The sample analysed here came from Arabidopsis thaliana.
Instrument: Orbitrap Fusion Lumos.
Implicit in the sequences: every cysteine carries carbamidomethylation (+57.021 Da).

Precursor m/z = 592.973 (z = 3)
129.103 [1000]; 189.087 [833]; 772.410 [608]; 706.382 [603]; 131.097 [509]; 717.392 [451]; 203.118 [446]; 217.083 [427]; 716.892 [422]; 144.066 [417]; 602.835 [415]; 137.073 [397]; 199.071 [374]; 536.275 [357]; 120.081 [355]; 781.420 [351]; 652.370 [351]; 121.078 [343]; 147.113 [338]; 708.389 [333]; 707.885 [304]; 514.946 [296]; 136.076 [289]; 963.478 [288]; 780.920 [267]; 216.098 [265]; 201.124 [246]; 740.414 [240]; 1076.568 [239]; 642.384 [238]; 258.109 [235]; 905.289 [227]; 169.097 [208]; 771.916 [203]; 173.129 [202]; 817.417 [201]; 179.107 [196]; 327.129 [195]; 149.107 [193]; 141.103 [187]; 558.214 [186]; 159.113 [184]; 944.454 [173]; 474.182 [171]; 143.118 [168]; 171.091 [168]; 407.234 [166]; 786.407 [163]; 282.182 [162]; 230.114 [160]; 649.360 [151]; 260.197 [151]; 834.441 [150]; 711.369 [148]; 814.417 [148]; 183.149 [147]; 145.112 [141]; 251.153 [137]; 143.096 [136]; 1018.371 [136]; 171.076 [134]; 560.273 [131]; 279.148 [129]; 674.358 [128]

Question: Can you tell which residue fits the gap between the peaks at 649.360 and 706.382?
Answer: Here the gap is 57.022, a match for glycine (G) with its residue mass of 57.021.

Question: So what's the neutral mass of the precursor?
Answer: In daltons, 1775.897, from (m/z − 1.00728) × 3.

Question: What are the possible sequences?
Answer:
#1 DTQEVKLEQGIEM(ox)LK - secure

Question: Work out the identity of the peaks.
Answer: {"y1-H2O": 129.103, "y1": 147.113, "a2": 189.087, "b2-H2O": 199.071, "b2": 217.083, "internal TQ": 230.114, "internal QE": 258.109, "y2": 260.197, "b3-H2O": 327.129, "y3": 407.234, "b4": 474.182, "y4": 536.275, "y10²⁺": 602.835, "y6-CH4SO": 642.384, "y5": 649.360, "y11²⁺": 652.370, "y6": 706.382, "y12-H2O²⁺": 707.885, "y12-H2O²⁺ 13C": 708.389, "y12²⁺": 716.892, "y12²⁺ 13C": 717.392, "y13-H2O²⁺": 771.916, "y13-NH3²⁺": 772.410, "y13²⁺": 780.920, "y13²⁺ 13C": 781.420, "y7-NH3": 817.417, "y7": 834.441, "y8": 963.478, "y9": 1076.568}

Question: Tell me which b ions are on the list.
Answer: b2 and b4.

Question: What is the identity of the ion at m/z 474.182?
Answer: The signal at m/z 474.182 corresponds to b4, namely the first 4 residues (DTQE), charge 1+.